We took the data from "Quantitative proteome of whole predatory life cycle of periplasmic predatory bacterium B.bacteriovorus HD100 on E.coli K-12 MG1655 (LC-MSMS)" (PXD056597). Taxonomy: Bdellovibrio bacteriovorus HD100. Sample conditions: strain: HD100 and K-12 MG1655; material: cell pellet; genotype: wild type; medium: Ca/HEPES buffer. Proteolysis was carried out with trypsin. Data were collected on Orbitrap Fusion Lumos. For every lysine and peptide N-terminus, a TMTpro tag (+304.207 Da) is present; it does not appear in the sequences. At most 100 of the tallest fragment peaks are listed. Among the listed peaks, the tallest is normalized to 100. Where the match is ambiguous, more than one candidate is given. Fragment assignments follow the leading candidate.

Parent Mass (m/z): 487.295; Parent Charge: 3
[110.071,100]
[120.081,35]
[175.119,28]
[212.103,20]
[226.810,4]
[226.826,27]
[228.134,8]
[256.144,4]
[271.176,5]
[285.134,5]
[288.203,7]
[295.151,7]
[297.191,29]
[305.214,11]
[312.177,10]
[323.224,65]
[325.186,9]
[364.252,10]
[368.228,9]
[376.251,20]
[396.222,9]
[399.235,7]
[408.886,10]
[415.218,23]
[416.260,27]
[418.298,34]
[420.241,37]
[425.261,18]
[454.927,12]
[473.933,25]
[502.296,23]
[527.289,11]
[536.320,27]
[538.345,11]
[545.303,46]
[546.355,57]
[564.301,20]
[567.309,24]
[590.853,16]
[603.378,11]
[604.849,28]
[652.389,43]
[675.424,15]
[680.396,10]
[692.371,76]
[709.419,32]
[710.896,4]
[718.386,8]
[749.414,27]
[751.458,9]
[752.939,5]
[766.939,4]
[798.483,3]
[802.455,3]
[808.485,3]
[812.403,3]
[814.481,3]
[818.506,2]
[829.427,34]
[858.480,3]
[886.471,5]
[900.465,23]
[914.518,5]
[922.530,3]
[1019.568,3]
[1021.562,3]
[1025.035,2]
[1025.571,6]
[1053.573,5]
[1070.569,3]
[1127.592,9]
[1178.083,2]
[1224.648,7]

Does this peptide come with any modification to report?
No modifications to list.

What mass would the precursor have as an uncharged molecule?
1458.863 Da, found by subtracting 1.00728 from the m/z and multiplying the difference by 3.

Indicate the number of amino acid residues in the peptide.
9 residues.

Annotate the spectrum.
110.071	H immonium
175.119	y1
295.151	y2-NH3
305.214	intact tag
312.177	y2
418.298	b1
425.261	y3
538.345	y4
546.355	b2
652.389	y5
709.419	b3
751.458	y6
808.485	b4
914.518	y7
922.530	b5

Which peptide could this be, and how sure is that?
  LQYVNIIHR	99%